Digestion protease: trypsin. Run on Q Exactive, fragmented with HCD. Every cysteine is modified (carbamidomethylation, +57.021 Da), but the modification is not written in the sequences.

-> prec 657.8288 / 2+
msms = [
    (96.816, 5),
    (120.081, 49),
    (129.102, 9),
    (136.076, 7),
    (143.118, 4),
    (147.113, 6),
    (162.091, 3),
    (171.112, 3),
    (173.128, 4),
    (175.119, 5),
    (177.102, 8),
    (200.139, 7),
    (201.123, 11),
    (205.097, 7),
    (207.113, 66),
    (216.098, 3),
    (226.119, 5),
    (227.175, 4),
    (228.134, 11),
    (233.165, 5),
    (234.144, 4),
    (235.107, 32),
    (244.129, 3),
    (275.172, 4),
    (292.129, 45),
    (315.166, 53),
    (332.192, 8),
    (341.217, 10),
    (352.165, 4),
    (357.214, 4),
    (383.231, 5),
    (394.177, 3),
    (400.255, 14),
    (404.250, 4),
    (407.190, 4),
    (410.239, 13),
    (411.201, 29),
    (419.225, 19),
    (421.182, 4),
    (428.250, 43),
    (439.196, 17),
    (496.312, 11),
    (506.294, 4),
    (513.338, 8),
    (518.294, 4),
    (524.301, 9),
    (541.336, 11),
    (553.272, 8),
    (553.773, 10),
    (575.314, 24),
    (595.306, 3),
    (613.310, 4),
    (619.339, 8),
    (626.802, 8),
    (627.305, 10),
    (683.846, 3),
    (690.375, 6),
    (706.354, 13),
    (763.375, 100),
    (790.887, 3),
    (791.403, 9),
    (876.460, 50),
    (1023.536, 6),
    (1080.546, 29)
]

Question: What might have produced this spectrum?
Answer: SFGFIGMGVSGGAK
Assignment confidence: 0.99

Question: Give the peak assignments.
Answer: 120.081 immonium F, 129.102 y1-18, 143.118 int. IG-28, 147.113 y1, 171.112 int. IG, 177.102 int. FG-28, 200.139 y2-18, 201.123 y2-17, 205.097 int. FG, 207.113 a2, 226.119 int. GVS-18, 235.107 b2, 244.129 int. GVS, 275.172 y3, 292.129 b3, 315.166 y4-17, 332.192 y4, 352.165 int. FGF, 411.201 a4, 419.225 y5, 421.182 b4-18, 439.196 b4, 518.294 y6, 575.314 y7, 706.354 y8, 763.375 y9, 876.460 y10, 1023.536 y11, 1080.546 y12